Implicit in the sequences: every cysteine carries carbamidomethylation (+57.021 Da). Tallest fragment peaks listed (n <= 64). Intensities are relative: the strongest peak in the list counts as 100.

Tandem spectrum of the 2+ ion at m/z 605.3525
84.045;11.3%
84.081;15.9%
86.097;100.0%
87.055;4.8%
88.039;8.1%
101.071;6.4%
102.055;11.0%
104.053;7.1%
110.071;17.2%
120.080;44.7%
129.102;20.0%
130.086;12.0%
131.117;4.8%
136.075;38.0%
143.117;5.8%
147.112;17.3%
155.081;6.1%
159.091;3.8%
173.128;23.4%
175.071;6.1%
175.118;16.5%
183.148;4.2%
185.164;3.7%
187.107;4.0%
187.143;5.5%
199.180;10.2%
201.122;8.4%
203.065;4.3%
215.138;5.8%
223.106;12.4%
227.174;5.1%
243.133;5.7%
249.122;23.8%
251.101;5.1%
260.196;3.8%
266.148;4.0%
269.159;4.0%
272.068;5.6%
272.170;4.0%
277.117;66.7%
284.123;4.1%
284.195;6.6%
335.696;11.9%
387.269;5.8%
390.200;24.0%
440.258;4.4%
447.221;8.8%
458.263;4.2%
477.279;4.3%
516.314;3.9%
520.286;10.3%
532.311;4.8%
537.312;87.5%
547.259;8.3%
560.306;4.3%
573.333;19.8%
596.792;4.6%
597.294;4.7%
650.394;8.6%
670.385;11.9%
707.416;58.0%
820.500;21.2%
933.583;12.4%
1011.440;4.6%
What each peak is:
- 84.045: immonium E-H2O
- 86.097: immonium L/I
- 102.055: immonium E
- 120.080: immonium F
- 175.118: y1
- 199.180: int LI-CO
- 215.138: int EL-CO
- 227.174: int LI
- 243.133: int EL
- 249.122: a2
- 266.148: int PPA
- 269.159: y5^2
- 272.170: y2
- 277.117: b2
- 284.195: int LIG
- 390.200: b3
- 440.258: y4
- 520.286: y5-NH3
- 532.311: a5
- 537.312: y5
- 560.306: b5
- 650.394: y6
- 707.416: y7
- 820.500: y8
- 933.583: y9
Proposed peptides:
* FELIGIPPAPR (0.99)
PTMs: none
Elemental formula: C58H92N14O14
Calculated mass: 1208.6917 Da
Cleavages seen: 8 of 10
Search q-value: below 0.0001
From protein: Heat shock protein family A (Hsp70) member 8b (HSPA8, A0A671X7J1)
Location: 467-477
Taxon: Sparus aurata
Observed mass: 1208.690 Da
Probable co-eluting peptide: DSPLEHHLYVVSYDSPGEIVR [z=4] - b2 203.065, y3 387.269, y4 516.314, y5 573.333, y6 670.385

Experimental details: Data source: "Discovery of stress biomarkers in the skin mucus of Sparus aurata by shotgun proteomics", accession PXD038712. Source organism: Sparus aurata. Recorded for this sample: material: skin mucus; treatment: hypoxia. The proteins underwent trypsin digestion. Tandem mass spectra were obtained on Q Exactive.